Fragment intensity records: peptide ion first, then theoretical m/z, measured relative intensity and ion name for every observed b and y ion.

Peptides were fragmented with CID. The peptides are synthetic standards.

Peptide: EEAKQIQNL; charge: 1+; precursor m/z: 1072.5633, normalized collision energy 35
814.478=1000 y7 | 699.367=830 b6 |
941.469=690 b8 | 827.426=560 b7 |
586.283=460 b5 | 743.441=280 y6 |
615.346=240 y5 | 943.521=100 y8 |
458.225=60 b4 | 374.203=50 y3 |
330.130=20 b3

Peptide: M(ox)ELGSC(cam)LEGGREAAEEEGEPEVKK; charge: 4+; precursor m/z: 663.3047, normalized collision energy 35
754.350=1000 y21^3 | 792.045=680 y22^3 |
600.372=160 y5 | 786.436=150 y7 |
735.343=120 y20^3 | 835.369=120 b23^3 |
390.169=100 b3 | 706.332=90 y19^3 |
572.280=80 y16^3 | 277.085=70 b2 |
857.916=70 y16^2 | 922.437=60 y17^2 |
803.845=50 b15^2 | 829.405=50 y15^2 |
868.367=50 b16^2 | 615.294=40 y17^3 |
652.988=40 y18^3 | 393.721=30 y7^2 |
458.243=30 y8^2 | 703.806=30 b13^2 |
739.324=30 b14^2 | 915.478=30 y8 |
1025.920=30 b19^2 | 300.689=20 y5^2 |
374.276=20 y3 | 522.764=20 y9^2 |
622.804=20 y11^2 | 694.253=20 b6 |
729.414=20 y6 | 800.894=20 y14^2 |
961.399=20 b18^2 | 978.979=20 y18^2 |
1044.521=20 y9 | 587.285=10 y10^2 |
807.338=10 b7 | 932.888=10 b17^2 |
1058.994=10 y19^2

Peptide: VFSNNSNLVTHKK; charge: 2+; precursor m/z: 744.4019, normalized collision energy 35
621.333=1000 y11^2 | 513.314=532 y4 |
612.383=493 y5 | 694.868=455 y12^2 |
725.467=286 y6 | 926.542=286 y8 |
1241.660=273 y11 | 671.349=221 b12^2 |
577.817=156 y10^2 | 1040.585=156 y9 |
412.267=143 y3 | 839.510=130 y7 |
1213.596=117 b11 | 1341.691=117 b12 |
275.208=91 y2 | 562.262=78 b5 |
876.421=78 b8 | 975.489=65 b9 |
247.144=52 b2 | 649.294=52 b6 |
763.337=52 b7 | 1154.628=52 y10 |
334.176=39 b3 | 448.219=26 b4 |
520.796=26 y9^2 | 607.302=26 b11^2 |
1076.537=26 b10 | 463.775=13 y8^2

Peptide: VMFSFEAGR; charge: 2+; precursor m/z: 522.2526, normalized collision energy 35
813.389=1000 y7 | 666.321=230 y6 |
231.116=200 b2 | 579.289=130 y5 |
407.198=120 y7^2 | 432.220=90 y4 |
378.185=70 b3 | 465.217=60 b4 |
232.140=40 y2 | 303.178=40 y3 |
472.718=40 y8^2 | 612.285=40 b5 |
333.664=30 y6^2 | 812.365=30 b7 |
944.429=30 y8 | 741.328=20 b6

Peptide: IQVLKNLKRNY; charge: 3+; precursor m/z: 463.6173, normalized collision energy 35
574.351=1000 y9^2 | 638.380=220 y10^2 |
452.225=170 y3 | 524.817=130 y8^2 |
242.150=80 b2 | 454.302=30 b4 |
341.218=20 b3 | 580.320=20 y4 |
404.227=10 y6^2

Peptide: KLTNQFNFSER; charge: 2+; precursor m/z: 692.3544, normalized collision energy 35
1142.522=1000 y9 | 799.373=727 y6 |
628.307=659 y10^2 | 652.305=477 y5 |
1255.607=432 y10 | 927.432=341 y7 |
1041.475=341 y8 | 538.262=227 y4 |
391.194=205 y3 | 1209.590=136 b10 |
1080.547=114 b9 | 242.186=91 b2 |
343.234=91 b3 | 585.336=91 b5 |
304.162=68 y2 | 423.727=68 b7^2 |
457.277=68 b4 | 521.241=68 y8^2 |
571.765=68 y9^2 | 732.404=68 b6 |
846.447=68 b7 | 993.515=68 b8 |
326.656=45 y5^2 | 366.706=23 b6^2 |
464.220=23 y7^2